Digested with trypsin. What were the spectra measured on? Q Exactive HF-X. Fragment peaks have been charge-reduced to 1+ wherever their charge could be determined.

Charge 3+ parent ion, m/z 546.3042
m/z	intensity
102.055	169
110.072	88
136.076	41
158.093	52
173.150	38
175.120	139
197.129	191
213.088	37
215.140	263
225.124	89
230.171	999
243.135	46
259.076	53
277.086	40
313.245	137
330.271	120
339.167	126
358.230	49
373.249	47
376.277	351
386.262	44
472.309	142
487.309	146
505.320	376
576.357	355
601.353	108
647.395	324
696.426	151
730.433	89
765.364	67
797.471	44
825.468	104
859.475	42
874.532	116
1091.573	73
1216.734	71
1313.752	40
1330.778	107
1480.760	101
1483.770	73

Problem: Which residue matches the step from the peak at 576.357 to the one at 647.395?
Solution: The observed gap, 71.038, agrees with the residue mass of alanine (A), 71.037.

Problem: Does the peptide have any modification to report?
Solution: Modified: yes (a TMT 6/10/11-plex tag on K4, oxidation on M6 and a TMT 6/10/11-plex tag on K10).

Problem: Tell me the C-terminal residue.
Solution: The residue is lysine (K).

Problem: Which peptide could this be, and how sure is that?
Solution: ELNK(+229.16)EM(+15.99)AAEK(+229.16), 0.99

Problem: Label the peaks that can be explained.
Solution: 102.055 = a1, 215.140 = a2, 225.124 = b2-18, 230.171 = tag ion, 243.135 = b2, 259.076 = internal-EM(+15.99)-18, 277.086 = internal-EM(+15.99), 339.167 = b3-18, 376.277 = y1, 472.309 = internal-NK(+229.16), 487.309 = y2-18, 505.320 = y2, 576.357 = y3, 601.353 = internal-NK(+229.16)E, 647.395 = y4, 696.426 = b4-18, 730.433 = y5-64, 825.468 = b5-18, 859.475 = y6-64, 1216.734 = y7-64, 1330.778 = y8-64

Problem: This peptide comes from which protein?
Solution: Ribosome-binding protein 1 (RRBP1, Q9P2E9), residues 725 to 734.